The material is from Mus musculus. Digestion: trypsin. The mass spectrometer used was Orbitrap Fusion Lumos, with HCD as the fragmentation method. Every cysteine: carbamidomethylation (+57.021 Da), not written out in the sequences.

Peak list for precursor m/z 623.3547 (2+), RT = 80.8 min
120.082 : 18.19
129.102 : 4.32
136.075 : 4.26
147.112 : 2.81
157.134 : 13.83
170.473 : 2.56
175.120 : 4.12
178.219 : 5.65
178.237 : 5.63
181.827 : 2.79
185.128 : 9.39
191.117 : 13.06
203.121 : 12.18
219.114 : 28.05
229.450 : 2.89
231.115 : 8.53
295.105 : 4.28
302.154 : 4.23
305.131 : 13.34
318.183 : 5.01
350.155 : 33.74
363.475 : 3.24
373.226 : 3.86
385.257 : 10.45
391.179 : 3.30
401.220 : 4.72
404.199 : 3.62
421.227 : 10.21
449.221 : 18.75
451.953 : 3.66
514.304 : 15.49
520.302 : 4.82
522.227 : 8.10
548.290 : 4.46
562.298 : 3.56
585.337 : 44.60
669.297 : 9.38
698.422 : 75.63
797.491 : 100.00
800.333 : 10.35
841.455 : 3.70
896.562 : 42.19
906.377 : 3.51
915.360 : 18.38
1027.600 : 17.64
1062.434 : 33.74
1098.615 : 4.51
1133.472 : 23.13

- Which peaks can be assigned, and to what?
  175.120 y1; 385.257 y3; 514.304 y4; 585.337 y5; 698.422 y6; 797.491 y7; 896.562 y8; 1027.600 y9; 219.114 b2; 350.155 b3; 449.221 b4; 548.290 b5; 191.117 a2; 421.227 a4; 157.134 int IA-CO; 185.128 int IA; 203.121 int MV-CO; 231.115 int MV; 302.154 int AMV; 401.220 int AMVV; 120.082 F immonium

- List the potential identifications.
  FAMVVIAEPLR - very strong, 99%

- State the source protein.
  Plexin-B2 (Plxnb2, B2RXS4), residues 1017 to 1027 (shared; other genes: 1).

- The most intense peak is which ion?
  You are looking at y7 at m/z 797.491, which corresponds to the last 7 residues (VIAEPLR), charge 1+.